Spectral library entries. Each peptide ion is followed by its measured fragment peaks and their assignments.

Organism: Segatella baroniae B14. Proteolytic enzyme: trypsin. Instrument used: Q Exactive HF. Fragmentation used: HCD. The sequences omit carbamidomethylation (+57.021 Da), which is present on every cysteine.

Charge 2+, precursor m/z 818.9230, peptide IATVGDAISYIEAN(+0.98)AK
  m/z=120.081, I=0.08
  m/z=129.102, I=0.15 <y1-H2O+>
  m/z=130.086, I=0.07 <y1-NH3+>
  m/z=136.076, I=0.16 <imm. Y>
  m/z=147.113, I=0.12 <y1+>
  m/z=155.117, I=0.06
  m/z=157.133, I=0.26 <a2+>
  m/z=173.092, I=0.09 <AT internal>
  m/z=173.128, I=0.42
  m/z=175.119, I=0.07
  m/z=185.128, I=0.48 <b2+>
  m/z=187.108, I=0.06
  m/z=201.123, I=0.18 <y2-NH3+>
  m/z=218.150, I=0.16 <y2+>
  m/z=242.149, I=0.09
  m/z=244.093, I=0.06 <GDA internal>
  m/z=254.149, I=0.08
  m/z=268.165, I=0.53 <b3-H2O+>
  m/z=272.171, I=0.43
  m/z=286.176, I=0.40 <b3+>
  m/z=310.140, I=0.08
  m/z=328.150, I=0.11
  m/z=329.183, I=0.07 <ATVG internal>
  m/z=333.177, I=0.31 <y3+>
  m/z=339.239, I=0.17
  m/z=343.159, I=0.09 <VGDA internal>
  m/z=357.175, I=0.07 <GDAI internal>
  m/z=364.185, I=0.06 <ISY internal>
  m/z=367.234, I=0.17 <b4-H2O+>
  m/z=373.171, I=0.08 <TVGD internal>
  m/z=374.239, I=0.06
  m/z=404.214, I=0.30 <y4+>
  m/z=426.198, I=0.16
  m/z=444.209, I=0.10
  m/z=456.244, I=0.06
  m/z=497.233, I=0.07
  m/z=515.245, I=0.09 <y5-H2O+>
  m/z=521.271, I=0.06
  m/z=533.255, I=0.31 <y5+>
  m/z=539.282, I=0.13 <b6-H2O+>
  m/z=557.289, I=0.06 <b6+>
  m/z=589.259, I=0.06
  m/z=603.306, I=0.06
  m/z=607.272, I=0.06
  m/z=610.318, I=0.13 <b7-H2O+>
  m/z=628.330, I=0.08 <b7+>
  m/z=646.339, I=0.21 <y6+>
  m/z=669.303, I=0.07
  m/z=720.352, I=0.07
  m/z=809.405, I=0.26 <y7+>
  m/z=829.470, I=0.06
  m/z=895.454, I=0.09
  m/z=896.435, I=0.80 <y8+>
  m/z=900.506, I=0.06
  m/z=925.464, I=0.07
  m/z=1009.518, I=0.39 <y9+>
  m/z=1080.556, I=0.26 <y10+>
  m/z=1195.580, I=0.21 <y11+>
  m/z=1196.619, I=0.27
  m/z=1234.590, I=0.06 <y12-H2O+>
  m/z=1252.606, I=1.00 <y12+>
  m/z=1337.615, I=0.07
  m/z=1351.669, I=0.24 <y13+>
  m/z=1452.716, I=0.10 <y14+>
Confidence: 99%

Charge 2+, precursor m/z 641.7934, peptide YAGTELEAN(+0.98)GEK
  m/z=91.055, I=0.05
  m/z=102.055, I=0.02 <imm. E>
  m/z=116.494, I=0.02
  m/z=119.049, I=0.04
  m/z=129.102, I=0.04 <y1-H2O+>
  m/z=130.086, I=0.02 <y1-NH3+>
  m/z=131.082, I=0.03 <GT-CO internal>
  m/z=136.076, I=1.00 <imm. Y>
  m/z=141.066, I=0.03 <GT-H2O internal>
  m/z=147.113, I=0.06 <y1+>
  m/z=159.076, I=0.04 <GT internal>
  m/z=162.091, I=0.02
  m/z=207.113, I=0.72 <a2+>
  m/z=212.103, I=0.03 <AGT-H2O internal>
  m/z=213.087, I=0.02 <TE-H2O internal>
  m/z=230.114, I=0.02 <AGT internal>
  m/z=231.097, I=0.02 <TE internal>
  m/z=235.108, I=0.33 <b2+>
  m/z=243.134, I=0.02 <EL internal>
  m/z=270.108, I=0.06 <GTE-H2O internal>
  m/z=276.155, I=0.02 <y2+>
  m/z=288.119, I=0.04 <GTE internal>
  m/z=291.133, I=0.02
  m/z=292.129, I=0.09 <b3+>
  m/z=333.177, I=0.29 <y3+>
  m/z=341.145, I=0.03
  m/z=348.154, I=0.02
  m/z=354.165, I=0.02
  m/z=359.156, I=0.02 <AGTE internal>
  m/z=365.184, I=0.02 <a4+>
  m/z=375.166, I=0.04 <b4-H2O+>
  m/z=393.177, I=0.02 <b4+>
  m/z=401.203, I=0.02 <GTEL internal>
  m/z=430.195, I=0.03 <y4-H2O+>
  m/z=431.181, I=0.02 <y4-NH3+>
  m/z=448.203, I=0.32 <y4+>
  m/z=454.231, I=0.02
  m/z=486.197, I=0.02
  m/z=487.231, I=0.03 <y9-H2O++>
  m/z=501.229, I=0.03 <y5-H2O+>
  m/z=504.208, I=0.03 <b5-H2O+>
  m/z=515.739, I=0.06 <y10-H2O++>
  m/z=519.241, I=0.27 <y5+>
  m/z=551.256, I=0.03 <y11-H2O++>
  m/z=565.259, I=0.02
  m/z=583.273, I=0.02
  m/z=601.281, I=0.02
  m/z=630.272, I=0.06 <y6-H2O+>
  m/z=632.789, I=0.02 <p-H2O++>
  m/z=647.300, I=0.02
  m/z=648.284, I=0.22 <y6+>
  m/z=716.308, I=0.02
  m/z=743.354, I=0.02 <y7-H2O+>
  m/z=760.385, I=0.02
  m/z=761.368, I=0.27 <y7+>
  m/z=872.401, I=0.05 <y8-H2O+>
  m/z=873.393, I=0.02
  m/z=890.411, I=0.16 <y8+>
  m/z=991.458, I=0.08 <y9+>
  m/z=1030.469, I=0.09 <y10-H2O+>
  m/z=1047.499, I=0.03
  m/z=1048.479, I=0.44 <y10+>
  m/z=1101.499, I=0.03 <y11-H2O+>
  m/z=1119.517, I=0.14 <y11+>
Confidence: 99%

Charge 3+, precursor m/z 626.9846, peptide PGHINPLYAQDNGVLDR
  m/z=130.086, I=0.06
  m/z=136.076, I=0.45 <imm. Y>
  m/z=147.113, I=0.12
  m/z=175.119, I=0.19 <y1+>
  m/z=183.149, I=0.09
  m/z=185.165, I=0.49
  m/z=200.103, I=0.14
  m/z=213.159, I=0.27
  m/z=219.149, I=0.09
  m/z=228.135, I=0.06
  m/z=247.144, I=0.07
  m/z=251.102, I=1.00
  m/z=271.141, I=0.07 <NGV internal>
  m/z=272.171, I=0.15
  m/z=273.135, I=0.07
  m/z=279.097, I=0.37
  m/z=292.139, I=0.07 <b3+>
  m/z=308.663, I=0.20 <b6++>
  m/z=311.172, I=0.07
  m/z=313.186, I=0.09
  m/z=319.198, I=0.07
  m/z=329.182, I=0.09
  m/z=350.134, I=0.09
  m/z=351.208, I=0.16
  m/z=365.203, I=0.06 <b7++>
  m/z=403.228, I=0.11 <y3+>
  m/z=405.224, I=0.07 <b4+>
  m/z=418.200, I=0.09
  m/z=425.251, I=0.10
  m/z=442.276, I=0.13
  m/z=499.259, I=0.10
  m/z=502.231, I=0.07
  m/z=513.325, I=0.10
  m/z=514.264, I=0.16
  m/z=519.267, I=0.27 <b5+>
  m/z=559.323, I=0.12 <y5+>
  m/z=577.282, I=0.19
  m/z=609.346, I=0.17
  m/z=614.362, I=0.43
  m/z=673.364, I=0.22 <y6+>
  m/z=688.312, I=0.14
  m/z=705.340, I=0.21
  m/z=713.431, I=0.13
  m/z=729.404, I=0.19 <b7+>
  m/z=770.451, I=0.70
  m/z=775.382, I=0.06
  m/z=788.389, I=0.27 <y7+>
  m/z=812.425, I=0.35
  m/z=818.423, I=0.21
  m/z=831.440, I=0.07
  m/z=841.488, I=0.54
  m/z=892.471, I=0.08 <b8+>
  m/z=899.424, I=0.12 <y8-NH3+>
  m/z=905.456, I=0.56
  m/z=912.525, I=0.14
  m/z=916.446, I=0.17 <y8+>
  m/z=929.541, I=0.11
  m/z=938.449, I=0.07
  m/z=952.455, I=0.10
  m/z=969.548, I=0.43
  m/z=976.493, I=0.50
  m/z=987.485, I=0.16 <y9+>
  m/z=1040.582, I=0.89
  m/z=1150.546, I=0.16 <y10+>
Confidence: 99%

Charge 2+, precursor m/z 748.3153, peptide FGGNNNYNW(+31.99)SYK
  m/z=103.055, I=0.08
  m/z=120.081, I=1.00 <imm. F>
  m/z=127.051, I=0.05
  m/z=129.103, I=0.20 <y1-H2O+>
  m/z=130.087, I=0.15 <y1-NH3+>
  m/z=136.076, I=0.18 <imm. Y>
  m/z=143.118, I=0.06
  m/z=147.113, I=0.29 <y1+>
  m/z=171.113, I=0.05
  m/z=172.072, I=0.05 <GN internal>
  m/z=177.103, I=0.14 <a2+>
  m/z=205.098, I=0.30 <b2+>
  m/z=212.067, I=0.05
  m/z=217.098, I=0.10
  m/z=229.094, I=0.13 <NN internal>
  m/z=255.145, I=0.04
  m/z=257.092, I=0.11
  m/z=262.119, I=0.13 <b3+>
  m/z=278.114, I=0.04 <NY internal>
  m/z=310.177, I=0.23 <y2+>
  m/z=326.110, I=0.07
  m/z=331.141, I=0.13
  m/z=333.119, I=0.06 <NW(+31.99) internal>
  m/z=343.138, I=0.05 <NNN internal>
  m/z=376.162, I=0.09 <b4+>
  m/z=397.209, I=0.29 <y3+>
  m/z=402.140, I=0.05
  m/z=423.125, I=0.05
  m/z=428.157, I=0.07
  m/z=445.185, I=0.05
  m/z=456.153, I=0.09
  m/z=473.179, I=0.10 <b5-NH3+>
  m/z=490.208, I=0.06 <b5+>
  m/z=525.174, I=0.05
  m/z=542.201, I=0.08
  m/z=553.166, I=0.07
  m/z=565.204, I=0.04
  m/z=570.194, I=0.12
  m/z=583.216, I=0.04 <YNW(+31.99)S internal>
  m/z=587.217, I=0.08 <b6-NH3+>
  m/z=598.254, I=0.15 <y4-NH3+>
  m/z=615.280, I=0.24 <y4+>
  m/z=634.314, I=0.05
  m/z=657.755, I=0.05
  m/z=705.264, I=0.05
  m/z=712.296, I=0.08 <y5-NH3+>
  m/z=722.287, I=0.04
  m/z=729.322, I=0.58 <y5+>
  m/z=731.318, I=0.07
  m/z=739.306, I=0.05 <p-H2O++>
  m/z=740.297, I=0.05
  m/z=892.386, I=0.48 <y6+>
  m/z=902.375, I=0.04
  m/z=939.464, I=0.07
  m/z=989.405, I=0.08 <y7-NH3+>
  m/z=1006.429, I=0.31 <y7+>
  m/z=1068.501, I=0.04
  m/z=1103.446, I=0.07 <y8-NH3+>
  m/z=1120.470, I=0.20 <y8+>
  m/z=1234.513, I=0.05 <y9+>
  m/z=1274.515, I=0.05 <y10-NH3+>
  m/z=1291.536, I=0.07 <y10+>
  m/z=1331.529, I=0.08
  m/z=1348.557, I=0.11 <y11+>
Confidence: 90%